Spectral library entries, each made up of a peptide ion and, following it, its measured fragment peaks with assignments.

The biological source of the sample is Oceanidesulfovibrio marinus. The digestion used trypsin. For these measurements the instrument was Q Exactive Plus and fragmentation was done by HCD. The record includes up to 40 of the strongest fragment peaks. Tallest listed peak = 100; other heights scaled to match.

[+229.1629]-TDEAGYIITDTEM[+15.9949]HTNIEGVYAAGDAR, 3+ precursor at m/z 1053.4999
110.072 = 19.4 "imm. H"
136.076 = 10.3 "imm. Y"
175.118 = 16.7 "y1+"
230.171 = 16.5 "tag ion"
246.156 = 100.0 "y2+"
301.665 = 7.6
376.276 = 12.7
418.204 = 7.6 "y4+"
446.244 = 13.4 "b2+"
489.241 = 7.8 "y5+"
560.279 = 13.7 "y6+"
723.341 = 16.7 "y7+"
737.360 = 7.5 "y14++"
835.915 = 26.5
866.408 = 16.0 "b6+"
879.433 = 20.7 "y9+"
926.421 = 11.1
930.449 = 7.8
956.462 = 7.4
962.945 = 8.0
978.964 = 8.3
979.498 = 18.2 "b7+"
987.969 = 7.7
990.513 = 51.0
1008.475 = 28.8 "y10+"
1019.968 = 7.7
1022.548 = 11.4
1026.160 = 12.1
1032.162 = 42.9 "precursor-CH4SO+++"
1047.500 = 13.0 "precursor-H2O+++"
1092.580 = 14.8 "b8+"
1093.569 = 7.3
1121.558 = 7.8 "y11+"
1140.526 = 7.4 "b18++"
1151.532 = 10.9
1235.602 = 15.0 "y12+"
1308.644 = 10.4 "b10+"
1324.092 = 13.4
1336.643 = 20.5 "y13+"
1538.741 = 10.8 "b12+"
Reliability: 0.99

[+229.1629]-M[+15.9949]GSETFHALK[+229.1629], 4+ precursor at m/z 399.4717
102.055 = 2.8 "imm. E"
110.071 = 50.3 "imm. H"
120.081 = 15.5 "imm. F"
157.133 = 6.0
175.119 = 2.4
215.136 = 5.3
220.522 = 2.9
220.534 = 3.1
230.170 = 13.6 "tag ion"
248.180 = 31.4
250.103 = 2.7
285.134 = 3.6
286.188 = 3.4
287.191 = 59.6
289.206 = 4.4
315.165 = 7.4
324.497 = 9.3
344.178 = 2.8
349.230 = 9.8 "y4++"
371.277 = 7.2
372.280 = 100.0
376.275 = 47.3 "y1+"
380.164 = 3.0
383.471 = 8.6 "precursor-CH4SO++++"
383.722 = 8.2 "precursor-CH4SO++++ isotope"
403.715 = 5.8
417.712 = 13.4
422.765 = 5.5 "y5++"
429.228 = 4.7
430.725 = 2.7
444.723 = 2.4
472.244 = 9.1
473.289 = 2.4 "y6++"
483.280 = 4.5
486.241 = 8.1
486.610 = 9.3
489.359 = 35.6 "y2+"
521.761 = 2.6
560.396 = 25.3 "y3+"
651.365 = 5.3
Reliability: 0.99

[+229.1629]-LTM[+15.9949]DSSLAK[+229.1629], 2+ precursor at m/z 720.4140
110.071 = 1.6
175.119 = 2.4
176.159 = 1.1
230.170 = 11.1 "tag ion"
248.180 = 3.2
273.212 = 4.1
315.258 = 1.8 "a1+"
343.253 = 4.9 "b1+"
376.275 = 6.8 "y1+"
444.301 = 2.0 "b2+"
447.312 = 2.5 "y2+"
642.365 = 3.1 "b4-CH4SO+"
645.377 = 1.9
648.389 = 1.0
679.410 = 1.8
687.912 = 11.2
688.412 = 100.0 "precursor-CH4SO++"
698.654 = 2.8
698.987 = 2.5
699.320 = 1.0
706.362 = 1.9 "b4+"
711.403 = 2.0 "precursor-H2O++"
712.902 = 1.9
734.459 = 5.0 "y5+"
849.487 = 1.1 "y6+"
906.509 = 1.9
1000.552 = 1.5 "b8-CH4SO+"
1033.572 = 2.3 "y8-CH4SO+"
1097.569 = 1.1 "y8+"
1217.694 = 3.1
1281.688 = 1.6
1282.692 = 2.1
Reliability: 0.99